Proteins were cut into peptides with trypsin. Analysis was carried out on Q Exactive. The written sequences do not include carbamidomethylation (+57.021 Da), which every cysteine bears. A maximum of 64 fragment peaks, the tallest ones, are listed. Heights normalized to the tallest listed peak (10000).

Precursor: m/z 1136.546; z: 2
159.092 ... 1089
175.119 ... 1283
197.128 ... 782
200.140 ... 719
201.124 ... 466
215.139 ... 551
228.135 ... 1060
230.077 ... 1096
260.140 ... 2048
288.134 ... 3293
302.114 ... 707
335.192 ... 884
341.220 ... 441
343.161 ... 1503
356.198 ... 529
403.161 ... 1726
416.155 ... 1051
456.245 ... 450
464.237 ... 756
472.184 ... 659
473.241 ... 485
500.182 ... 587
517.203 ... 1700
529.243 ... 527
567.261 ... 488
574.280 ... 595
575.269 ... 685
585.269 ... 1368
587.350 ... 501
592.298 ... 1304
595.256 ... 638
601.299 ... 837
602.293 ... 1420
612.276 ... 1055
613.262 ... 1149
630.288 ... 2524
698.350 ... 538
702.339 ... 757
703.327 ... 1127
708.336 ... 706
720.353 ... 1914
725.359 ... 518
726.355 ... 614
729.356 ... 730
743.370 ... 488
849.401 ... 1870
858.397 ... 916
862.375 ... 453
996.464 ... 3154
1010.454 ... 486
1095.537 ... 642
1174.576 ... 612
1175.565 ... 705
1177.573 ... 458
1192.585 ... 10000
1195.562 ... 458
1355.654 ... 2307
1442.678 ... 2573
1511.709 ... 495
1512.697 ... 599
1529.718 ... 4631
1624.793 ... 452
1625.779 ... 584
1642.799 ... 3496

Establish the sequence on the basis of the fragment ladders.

For the precursor at m/z 1136.546 in charge state 2+, the neutral mass is 2271.077 Da.

y ladder, read from the C-terminal end, beginning with water plus a proton (19.018):
y? 335.192: +316.174 = a gap, left open
y? 464.237: +129.045 = E
y? 592.298: +128.061 = Q
y? 720.353: +128.055 = Q
y? 849.401: +129.048 = E
y? 996.464: +147.063 = F
y? 1095.537: +99.073 = V
y? 1192.585: +97.048 = P
y? 1355.654: +163.069 = Y
y? 1442.678: +87.024 = S
y? 1529.718: +87.040 = S
y? 1642.799: +113.081 = L/I
Step from the final y ion to the whole peptide (MH+): 629.29 = a gap, left open

b series, N-terminal residue first, counted from a proton (1.007):
b2 288.134: +287.127 = a gap that fits M + R, or T + W (order open)
b3 403.161: +115.027 = D
b4 517.203: +114.042 = N
b5 630.288: +113.085 = L/I
b6 743.370: +113.082 = L/I

Reading, N- to C-terminus: <gap 287.127>DNLLSSYPVFEQQE<gap 316.174> (unresolved stretches are given as masses). Leu and Ile weigh the same, so both are written L.

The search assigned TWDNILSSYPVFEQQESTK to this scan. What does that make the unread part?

287.127 = TW (calculated 287.127)
316.174 = STK (calculated 316.175)
The whole peptide comes to 2271.070 Da, against 2271.077 measured.

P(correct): 99%
Fragment annotation: y3 at 335.192, y4 at 464.237, y5 at 592.298, y6 at 720.353, y7 at 849.401, y8 at 996.464, y9 at 1095.537, y10 at 1192.585, y11 at 1355.654, y12 at 1442.678, y13 at 1529.718, y14 at 1642.799, b2 at 288.134, b3 at 403.161, b4 at 517.203, b5 at 630.288, b6 at 743.370, y5-H2O at 574.280, y5-NH3 at 575.269, y6-H2O at 702.339, y6-NH3 at 703.327, y10-H2O at 1174.576, y10-NH3 at 1175.565, y13-H2O at 1511.709, y13-NH3 at 1512.697, y14-H2O at 1624.793, y14-NH3 at 1625.779, b4-NH3 at 500.182, b5-H2O at 612.276, b5-NH3 at 613.262, b6-H2O at 725.359, b6-NH3 at 726.355, a2 at 260.140, a5 at 602.293, int. PV at 197.128, int. NI-CO at 200.140, int. LS at 201.124, int. NI at 228.135, int. DN at 230.077, int. WD at 302.114, int. NIL at 341.220, int. DNI at 343.161, int. WDN at 416.155, int. DNIL at 456.245, int. PVFE at 473.241, int. WDNI at 529.243, int. PVFEQ at 601.299, int. PVFEQQ at 729.356, immonium W at 159.092